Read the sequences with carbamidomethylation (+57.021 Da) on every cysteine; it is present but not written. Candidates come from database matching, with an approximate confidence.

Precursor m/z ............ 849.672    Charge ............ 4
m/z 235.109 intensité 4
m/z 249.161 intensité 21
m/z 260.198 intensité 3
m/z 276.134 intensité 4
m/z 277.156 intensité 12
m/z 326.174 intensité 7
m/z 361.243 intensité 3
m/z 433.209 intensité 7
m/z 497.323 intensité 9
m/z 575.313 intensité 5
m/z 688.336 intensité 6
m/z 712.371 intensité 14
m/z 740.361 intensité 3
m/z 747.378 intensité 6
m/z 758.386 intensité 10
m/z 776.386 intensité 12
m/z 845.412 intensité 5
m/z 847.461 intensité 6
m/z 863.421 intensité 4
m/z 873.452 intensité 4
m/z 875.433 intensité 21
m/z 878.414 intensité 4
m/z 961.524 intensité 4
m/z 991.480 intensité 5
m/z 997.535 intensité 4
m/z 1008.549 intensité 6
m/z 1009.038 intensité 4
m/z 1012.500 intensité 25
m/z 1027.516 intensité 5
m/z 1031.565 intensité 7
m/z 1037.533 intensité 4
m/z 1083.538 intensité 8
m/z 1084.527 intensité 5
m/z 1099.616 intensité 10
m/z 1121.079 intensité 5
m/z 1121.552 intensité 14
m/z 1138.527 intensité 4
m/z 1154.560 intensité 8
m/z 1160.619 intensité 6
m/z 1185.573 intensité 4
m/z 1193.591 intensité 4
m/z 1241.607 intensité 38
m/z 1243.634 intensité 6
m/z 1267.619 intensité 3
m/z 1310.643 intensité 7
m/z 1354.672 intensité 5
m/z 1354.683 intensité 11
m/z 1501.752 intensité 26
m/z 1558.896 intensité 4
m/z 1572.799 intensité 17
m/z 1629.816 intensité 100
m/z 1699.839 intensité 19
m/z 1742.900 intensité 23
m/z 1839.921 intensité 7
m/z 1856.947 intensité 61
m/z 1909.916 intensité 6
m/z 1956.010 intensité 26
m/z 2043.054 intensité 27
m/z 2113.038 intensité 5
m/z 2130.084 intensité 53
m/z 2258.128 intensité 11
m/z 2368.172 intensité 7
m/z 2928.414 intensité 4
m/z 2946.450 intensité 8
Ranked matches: {"LYSSPEVSFQQSSVNLGAFISAAHYHASIER": "99%"}
Monoisotopic mass: 3394.6582 Da
Matched intensity: 78%
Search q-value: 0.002
Protein: Protein leg1b (leg1b, Q4QRF7)
Residues: 238-268
Organism: Danio rerio
Measured neutral mass: 3394.659 Da
Order not shown by the fragments: L1-Y2, S3-V7, A27-R31
Annotation: int(SF) = 235.109 | a2 = 249.161 | int(FQ) = 276.134 | b2 = 277.156 | int(PEV) = 326.174 | b4-H2O = 433.209 | y5 = 575.313 | int(PEVSFQ) = 688.336 | y6 = 712.371 | b7-H2O = 758.386 | b7 = 776.386 | precursor-NH3++++ = 845.412 | b8 = 863.421 | y7 = 875.433 | y8 = 1012.500 | y9 = 1083.538 | b10 = 1138.527 | y10 = 1154.560 | y22++ = 1193.591 | y11 = 1241.607 | y24++ = 1310.643 | y12 = 1354.683 | y13 = 1501.752 | y14 = 1572.799 | y15 = 1629.816 | y16 = 1742.900 | y17-NH3 = 1839.921 | y17 = 1856.947 | y18 = 1956.010 | y19 = 2043.054 | y20-NH3 = 2113.038 | y20 = 2130.084 | y21 = 2258.128 | y22-H2O = 2368.172 | y27-NH3 = 2928.414

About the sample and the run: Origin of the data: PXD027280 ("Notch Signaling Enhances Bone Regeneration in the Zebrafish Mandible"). Species: Danio rerio. Sample conditions: material: regenerating mandible tissue. Cleaved with trypsin. Instrument of acquisition: Q Exactive HF. Fragments with a clear isotope pattern were recalculated as singly charged ions.